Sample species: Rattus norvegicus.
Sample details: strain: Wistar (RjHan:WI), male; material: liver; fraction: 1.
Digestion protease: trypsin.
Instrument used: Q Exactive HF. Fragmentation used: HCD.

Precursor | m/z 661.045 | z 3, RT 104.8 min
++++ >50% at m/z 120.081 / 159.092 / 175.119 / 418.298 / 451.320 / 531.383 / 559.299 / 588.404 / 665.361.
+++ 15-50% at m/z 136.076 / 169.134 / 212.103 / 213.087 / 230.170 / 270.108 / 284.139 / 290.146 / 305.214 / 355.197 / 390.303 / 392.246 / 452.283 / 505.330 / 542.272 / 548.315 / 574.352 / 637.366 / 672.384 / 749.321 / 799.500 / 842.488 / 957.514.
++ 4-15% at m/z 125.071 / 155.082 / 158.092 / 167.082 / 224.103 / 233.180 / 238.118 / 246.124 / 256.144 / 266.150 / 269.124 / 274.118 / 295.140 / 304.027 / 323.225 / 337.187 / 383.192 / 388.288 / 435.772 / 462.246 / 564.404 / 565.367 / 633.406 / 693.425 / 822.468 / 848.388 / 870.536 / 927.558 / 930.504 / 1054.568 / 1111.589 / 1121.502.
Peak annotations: 155.08: GP internal, 158.09: y1-NH3, 159.09: immonium W, 175.12: y1, 212.10: PN internal, 213.09: PD internal, 256.14: PW-CO internal, 269.12: GPN internal, 270.11: GPD internal, 284.14: PW internal, 305.21: cleaved tag, 383.19: PDGL internal, 390.30: a1, 418.30: b1, 462.25: y3, 531.38: b2, 542.27: y4-NH3, 559.30: y4, 588.40: b3, 672.38: y5, 799.50: b5, 842.49: y7, 870.54: b6, 927.56: b7, 957.51: y8, 1054.57: y9, 1111.59: y10
Interpretation: [+304.2071]-LLGPNAGPDGLIPWTR
ID confidence: confident, 99%
Intensity explained: 56% | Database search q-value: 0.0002 | Neutral mass: 1980.113 Da | Order taken from the database: P4-N5, G10-L11, W14-T15
Apparently also in the isolation window: [+304.2071]-SLC[+57.0215]PVSWVSAWDDR, 3+, precursor 661.33. Ions: 290.15: y2, 505.33: b2, 665.36: b3, 749.32: y6, 848.39: y7, 1121.50: y9